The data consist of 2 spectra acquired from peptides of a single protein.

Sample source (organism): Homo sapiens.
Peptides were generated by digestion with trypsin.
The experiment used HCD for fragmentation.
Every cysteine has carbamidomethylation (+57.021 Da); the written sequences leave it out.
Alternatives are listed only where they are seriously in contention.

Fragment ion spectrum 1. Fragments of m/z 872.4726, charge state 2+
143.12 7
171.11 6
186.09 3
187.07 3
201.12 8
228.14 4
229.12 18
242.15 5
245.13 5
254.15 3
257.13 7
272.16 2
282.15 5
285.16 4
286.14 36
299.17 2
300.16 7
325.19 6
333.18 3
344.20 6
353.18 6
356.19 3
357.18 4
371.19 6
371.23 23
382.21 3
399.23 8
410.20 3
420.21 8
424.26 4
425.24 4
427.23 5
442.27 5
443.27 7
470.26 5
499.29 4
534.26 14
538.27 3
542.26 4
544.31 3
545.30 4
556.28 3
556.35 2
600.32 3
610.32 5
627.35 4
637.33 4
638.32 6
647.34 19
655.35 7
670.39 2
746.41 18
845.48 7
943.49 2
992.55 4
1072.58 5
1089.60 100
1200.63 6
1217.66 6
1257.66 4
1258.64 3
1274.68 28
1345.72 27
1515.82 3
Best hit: VQ(+0.98)GIAGQPFVVLNSGEK (firm)
Peak assignments: y3 +GEK (333.18); y4 +S (420.21); y5 +N (534.26); y6 +L (647.34); y7 +V (746.41); y8 +V (845.48); y9 +F (992.55); y10 +P (1089.60); y10^2+ (545.30); y11 +Q (1217.66); y12 +G (1274.68); y13 +A (1345.72); y15 +GI (1515.82); b2 +VQ(+0.98) (229.12); b3 +G (286.14); b4 +I (399.23); b5 +A (470.26); b7 +GQ (655.35); y10-17 (1072.58); y11-17 (1200.63); y11-18^2+ (600.32); y12-17 (1257.66); b7-18 (637.33); b7-17 (638.32); a2 (201.12); a4 (371.23); a5 (442.27); a7 (627.35); internal GI-28 (143.12); internal GI (171.11); internal GQ (186.09); internal Q(+0.98)G (187.07); internal LN (228.14); internal GIA (242.15); internal PF (245.13); internal AGQ (257.13); internal GIAG (299.17); internal Q(+0.98)GI (300.16); internal PFV (344.20); internal Q(+0.98)GIA (371.19); internal PFVV (443.27); internal PFVVL (556.35); internal PFVVLN (670.39)

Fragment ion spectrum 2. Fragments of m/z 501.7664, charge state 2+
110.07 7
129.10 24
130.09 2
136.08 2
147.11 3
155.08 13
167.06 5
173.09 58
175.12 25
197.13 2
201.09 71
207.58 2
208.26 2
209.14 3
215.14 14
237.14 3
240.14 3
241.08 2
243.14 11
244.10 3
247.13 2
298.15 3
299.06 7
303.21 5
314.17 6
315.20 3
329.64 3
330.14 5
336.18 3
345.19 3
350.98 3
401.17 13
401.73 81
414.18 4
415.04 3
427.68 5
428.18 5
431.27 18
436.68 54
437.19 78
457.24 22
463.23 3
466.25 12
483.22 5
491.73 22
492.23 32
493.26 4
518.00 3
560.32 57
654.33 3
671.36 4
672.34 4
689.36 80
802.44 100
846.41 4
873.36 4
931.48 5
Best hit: AELEEQKR (firm)
Peak assignments: y1 +R (175.12); y2 +K (303.21); y3 +Q (431.27); y4 +E (560.32); y5 +E (689.36); y5^2+ (345.19); y6 +L (802.44); y6^2+ (401.73); y7 +E (931.48); y7^2+ (466.25); b2 +AE (201.09); b3 +L (314.17); y5-18 (671.36); y5-18^2+ (336.18); y7-18^2+ (457.24); a2 (173.09); p-17^2+ (493.26); internal EL-28 (215.14); internal EL (243.14)

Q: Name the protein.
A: Cingulin (CGN, Q9P2M7).

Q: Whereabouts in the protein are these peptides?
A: VQGIAGQPFVVLNSGEK (57-73), AELEEQKR (838-845).

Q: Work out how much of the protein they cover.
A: 25 of the 1203 residues, or 2%.